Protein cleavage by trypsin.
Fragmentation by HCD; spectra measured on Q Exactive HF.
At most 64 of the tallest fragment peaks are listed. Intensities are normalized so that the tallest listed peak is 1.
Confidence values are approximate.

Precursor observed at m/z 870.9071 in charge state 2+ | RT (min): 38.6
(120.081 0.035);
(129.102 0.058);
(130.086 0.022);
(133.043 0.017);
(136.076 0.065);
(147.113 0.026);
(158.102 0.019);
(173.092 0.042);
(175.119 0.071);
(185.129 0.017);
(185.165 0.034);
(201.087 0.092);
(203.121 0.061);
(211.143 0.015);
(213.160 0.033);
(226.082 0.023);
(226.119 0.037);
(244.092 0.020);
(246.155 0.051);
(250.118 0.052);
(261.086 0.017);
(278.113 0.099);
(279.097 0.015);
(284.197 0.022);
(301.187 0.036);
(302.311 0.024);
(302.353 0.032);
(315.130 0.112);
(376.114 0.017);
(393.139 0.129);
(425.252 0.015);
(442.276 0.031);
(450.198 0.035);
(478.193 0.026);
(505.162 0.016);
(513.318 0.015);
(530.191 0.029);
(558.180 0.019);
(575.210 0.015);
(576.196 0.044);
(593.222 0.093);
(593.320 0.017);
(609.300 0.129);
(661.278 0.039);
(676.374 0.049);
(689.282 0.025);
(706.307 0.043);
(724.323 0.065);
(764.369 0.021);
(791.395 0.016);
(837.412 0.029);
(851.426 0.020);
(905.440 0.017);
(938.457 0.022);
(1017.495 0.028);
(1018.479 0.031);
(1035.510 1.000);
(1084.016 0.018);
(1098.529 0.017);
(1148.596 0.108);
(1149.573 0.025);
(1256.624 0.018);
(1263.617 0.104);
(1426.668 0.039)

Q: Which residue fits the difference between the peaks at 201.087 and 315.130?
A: The spacing of 114.043 matches asparagine (N), whose residue mass is 114.043.

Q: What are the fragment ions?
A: 175.119 = y1 +R; 246.155 = y2 +A; 609.300 = y5 +YAE; 724.323 = y6 +D; 837.412 = y7 +I; 938.457 = y8 +T; 1035.510 = y9 +P; 1148.596 = y10 +I; 1263.617 = y11 +D; 1426.668 = y12 +Y; 201.087 = b2 +AE; 315.130 = b3 +N; 478.193 = b4 +Y; 593.222 = b5 +D; 706.307 = b6 +I; 1017.495 = b9 +PTI; 1018.479 = y9-17; 575.210 = b5-18; 576.196 = b5-17; 689.282 = b6-17; 173.092 = a2; 450.198 = a4; 211.143 = internal IP; 226.082 = internal EN-18; 244.092 = internal EN; 250.118 = internal NY-28; 278.113 = internal NY; 279.097 = internal YD; 393.139 = internal NYD; 136.076 = imm(Y)

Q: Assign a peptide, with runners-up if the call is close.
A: AENYDIPTIDYAEAR
Confidence: near certain
Not ruled out: n/a

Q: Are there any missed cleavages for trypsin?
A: No missed sites.

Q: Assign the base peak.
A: At m/z 1035.510: y9, corresponding to the last 9 residues (PTIDYAEAR), charge 1+.

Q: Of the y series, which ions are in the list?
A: y1, y2, y5, y6, y7, y8, y9, y10, y11 and y12.

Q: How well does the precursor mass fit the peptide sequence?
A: The calculated m/z is 870.9074, so the error is -0.3 ppm.